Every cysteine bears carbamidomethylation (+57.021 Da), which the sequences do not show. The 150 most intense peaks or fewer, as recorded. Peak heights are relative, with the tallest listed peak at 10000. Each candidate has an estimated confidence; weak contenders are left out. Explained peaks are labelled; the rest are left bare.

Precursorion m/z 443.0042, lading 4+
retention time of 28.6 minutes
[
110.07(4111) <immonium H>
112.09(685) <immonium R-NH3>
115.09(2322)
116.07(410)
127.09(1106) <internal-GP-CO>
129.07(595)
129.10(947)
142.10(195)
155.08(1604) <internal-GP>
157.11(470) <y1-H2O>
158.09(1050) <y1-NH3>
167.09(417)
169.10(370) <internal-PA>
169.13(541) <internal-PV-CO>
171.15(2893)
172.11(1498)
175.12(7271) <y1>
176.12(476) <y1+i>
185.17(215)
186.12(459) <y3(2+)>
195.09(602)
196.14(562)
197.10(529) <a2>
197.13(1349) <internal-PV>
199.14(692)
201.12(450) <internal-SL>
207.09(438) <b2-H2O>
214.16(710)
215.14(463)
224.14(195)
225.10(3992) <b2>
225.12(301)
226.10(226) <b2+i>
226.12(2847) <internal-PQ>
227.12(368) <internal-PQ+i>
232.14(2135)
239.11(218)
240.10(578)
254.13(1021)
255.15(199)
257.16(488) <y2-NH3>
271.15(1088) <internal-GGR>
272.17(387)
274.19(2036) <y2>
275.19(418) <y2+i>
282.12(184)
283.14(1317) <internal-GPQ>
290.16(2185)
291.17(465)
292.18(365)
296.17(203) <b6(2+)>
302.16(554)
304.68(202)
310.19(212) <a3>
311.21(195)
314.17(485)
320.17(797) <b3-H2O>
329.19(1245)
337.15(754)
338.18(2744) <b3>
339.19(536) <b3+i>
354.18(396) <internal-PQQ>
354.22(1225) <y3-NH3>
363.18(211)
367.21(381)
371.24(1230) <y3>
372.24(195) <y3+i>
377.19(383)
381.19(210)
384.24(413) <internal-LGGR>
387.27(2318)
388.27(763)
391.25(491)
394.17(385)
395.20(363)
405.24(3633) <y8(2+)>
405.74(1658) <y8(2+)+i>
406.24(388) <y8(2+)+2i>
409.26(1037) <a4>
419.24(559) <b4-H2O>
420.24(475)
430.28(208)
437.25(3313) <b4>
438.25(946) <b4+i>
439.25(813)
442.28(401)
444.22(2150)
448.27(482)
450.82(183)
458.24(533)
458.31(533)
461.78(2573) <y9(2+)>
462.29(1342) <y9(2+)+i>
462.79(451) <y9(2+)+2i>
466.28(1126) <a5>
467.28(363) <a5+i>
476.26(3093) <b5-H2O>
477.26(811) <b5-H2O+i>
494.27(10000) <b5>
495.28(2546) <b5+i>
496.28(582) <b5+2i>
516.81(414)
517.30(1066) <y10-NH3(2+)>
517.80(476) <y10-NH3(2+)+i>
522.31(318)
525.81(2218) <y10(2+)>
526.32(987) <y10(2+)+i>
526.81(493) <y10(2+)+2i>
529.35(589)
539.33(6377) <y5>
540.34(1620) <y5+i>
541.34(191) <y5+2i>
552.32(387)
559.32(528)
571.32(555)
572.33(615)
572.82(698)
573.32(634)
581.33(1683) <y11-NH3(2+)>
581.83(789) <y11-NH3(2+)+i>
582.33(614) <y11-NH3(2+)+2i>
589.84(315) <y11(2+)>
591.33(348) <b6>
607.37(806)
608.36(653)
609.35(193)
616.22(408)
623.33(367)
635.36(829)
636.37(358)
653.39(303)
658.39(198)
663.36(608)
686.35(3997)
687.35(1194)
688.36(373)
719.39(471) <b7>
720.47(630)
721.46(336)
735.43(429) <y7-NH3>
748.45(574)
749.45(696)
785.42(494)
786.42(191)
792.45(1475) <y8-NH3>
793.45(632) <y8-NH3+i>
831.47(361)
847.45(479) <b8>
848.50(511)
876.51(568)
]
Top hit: HSLVGPQQLGGRPAPVR, very strong
Mass error: +1.2 ppm | Share of listed intensity explained: 64% | Bonds covered: 12 of 16 | From protein: SH3KBP1-binding protein 1 (SHKBP1, Q8TBC3) | Species: Homo sapiens | Measured neutral mass: 1767.988 Da

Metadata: Sample origin: Homo sapiens. Protease used: trypsin. The peptide ions were fragmented by HCD.